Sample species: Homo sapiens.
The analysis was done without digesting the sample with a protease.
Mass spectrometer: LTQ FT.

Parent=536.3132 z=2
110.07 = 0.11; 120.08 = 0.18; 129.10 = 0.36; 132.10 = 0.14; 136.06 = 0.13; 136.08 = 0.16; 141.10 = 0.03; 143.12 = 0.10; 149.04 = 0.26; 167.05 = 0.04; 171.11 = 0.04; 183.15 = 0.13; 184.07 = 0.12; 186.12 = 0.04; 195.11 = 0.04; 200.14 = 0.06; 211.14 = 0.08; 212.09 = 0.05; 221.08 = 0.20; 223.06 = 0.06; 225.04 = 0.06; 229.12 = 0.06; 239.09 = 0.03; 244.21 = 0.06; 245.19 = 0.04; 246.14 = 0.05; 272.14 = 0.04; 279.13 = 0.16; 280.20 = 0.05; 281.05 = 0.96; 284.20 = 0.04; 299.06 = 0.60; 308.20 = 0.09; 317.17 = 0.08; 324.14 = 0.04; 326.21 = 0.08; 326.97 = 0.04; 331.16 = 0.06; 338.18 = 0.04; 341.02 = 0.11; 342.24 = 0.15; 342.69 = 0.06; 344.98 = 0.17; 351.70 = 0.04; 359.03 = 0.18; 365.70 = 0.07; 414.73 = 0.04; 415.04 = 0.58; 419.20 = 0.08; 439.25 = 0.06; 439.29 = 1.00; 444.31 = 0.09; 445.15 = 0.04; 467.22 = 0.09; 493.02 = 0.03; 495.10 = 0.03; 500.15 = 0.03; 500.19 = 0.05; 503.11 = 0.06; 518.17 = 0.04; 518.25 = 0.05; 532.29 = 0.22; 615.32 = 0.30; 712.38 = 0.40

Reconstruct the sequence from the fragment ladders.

The 2+ precursor at m/z 536.3132 corresponds to a neutral mass of 1070.612 Da.

Starting from water plus a proton (19.018), the y series reads from the C-terminus:
y1 132.10: +113.08 = L/I
y2 245.19: +113.09 = L/I
y3 342.24: +97.05 = P
y4 439.29: +97.05 = P
From the last y ion to the whole peptide (MH+): 632.33 = unidentified residues

b-ion ladder, read starting at the N-terminus, from a single proton (1.007):
b2 272.14: +271.13 = a gap that could be D + R
b3 419.20: +147.06 = F
b4 532.29: +113.09 = L/I

From b 532.29, y 439.29 and the neutral mass: 101.05 = T

What the steps support is [gap 271.13]FLTPPLL; they leave the rest open. Any L could be I.

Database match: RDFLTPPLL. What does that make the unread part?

271.13 = RD (calculated 271.128)
Peptide mass: 1070.612 Da (calculated).

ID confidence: 99%
Ion assignments:
y(4)	439.29
b(6)-H2O	712.38
b(5)-H2O	615.32
b(4)	532.29
F immonium	120.08
y(3)	342.24
y(1)	132.10
internal PPL	308.20
b(3)	419.20
b(5)++	317.17
b(6)++	365.70
y(2)	245.19
b(2)	272.14